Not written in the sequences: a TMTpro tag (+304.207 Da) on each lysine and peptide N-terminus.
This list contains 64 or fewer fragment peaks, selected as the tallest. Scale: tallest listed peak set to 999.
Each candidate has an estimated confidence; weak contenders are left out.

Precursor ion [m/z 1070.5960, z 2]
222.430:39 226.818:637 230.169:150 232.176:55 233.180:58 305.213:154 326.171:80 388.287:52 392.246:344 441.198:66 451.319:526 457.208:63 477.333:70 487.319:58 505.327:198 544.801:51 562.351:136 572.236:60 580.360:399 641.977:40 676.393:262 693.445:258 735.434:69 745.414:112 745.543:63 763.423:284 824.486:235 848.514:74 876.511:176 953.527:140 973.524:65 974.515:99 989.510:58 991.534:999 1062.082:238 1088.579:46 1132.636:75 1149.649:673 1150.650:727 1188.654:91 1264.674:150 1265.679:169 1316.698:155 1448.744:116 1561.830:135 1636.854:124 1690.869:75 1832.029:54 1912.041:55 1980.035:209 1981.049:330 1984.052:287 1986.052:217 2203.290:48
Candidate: SLGNSIDPVEMIEK
Est. probability: 99%
Not ruled out: nothing close
Modified residues: only the fixed ones
Molecular formula: C81[13C]14H160N18[15N]4O30S
Monoisotopic mass: 2139.1743 Da
Precursor error: +1.5 ppm
Explained intensity: 70%
Bond coverage: 13 of 13
Source protein: Valine--tRNA ligase (valS, Q6MQK8)
Residues: 531-544
Taxon: Bdellovibrio bacteriovorus
Observed mass: 2139.177 Da
Residues whose order the peaks leave open: none
Peak annotations: {"y1 +K": 451.319, "y2 +E": 580.360, "y3 +I": 693.445, "y4 +M": 824.486, "y5 +E": 953.527, "y7 +PV": 1149.649, "y8 +D": 1264.674, "b1 +S": 392.246, "b2 +L": 505.327, "b3 +G": 562.351, "b4 +N": 676.393, "b5 +S": 763.423, "b6 +I": 876.511, "b7 +D": 991.534, "b8 +P": 1088.579, "b10 +VE": 1316.698, "b2-H2O": 487.319, "b5-H2O": 745.414, "b7-H2O": 973.524, "b7-NH3": 974.515, "a2": 477.333, "a5": 735.434, "a6": 848.514, "precursor-NH3++": 1062.082, "int IDP": 326.171, "int DPVE": 441.198, "int PVEM": 457.208, "cleaved tag": 305.213, "y7 13C": 1150.650, "y8 13C": 1265.679}

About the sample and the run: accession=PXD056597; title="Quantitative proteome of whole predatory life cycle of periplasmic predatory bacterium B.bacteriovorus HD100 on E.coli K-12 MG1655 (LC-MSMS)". The specimen is from Bdellovibrio bacteriovorus HD100. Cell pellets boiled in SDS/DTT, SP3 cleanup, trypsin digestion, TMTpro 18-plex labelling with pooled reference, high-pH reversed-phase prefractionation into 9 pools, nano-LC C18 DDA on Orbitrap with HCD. Proteolysis: trypsin. Recorded on Orbitrap Fusion Lumos.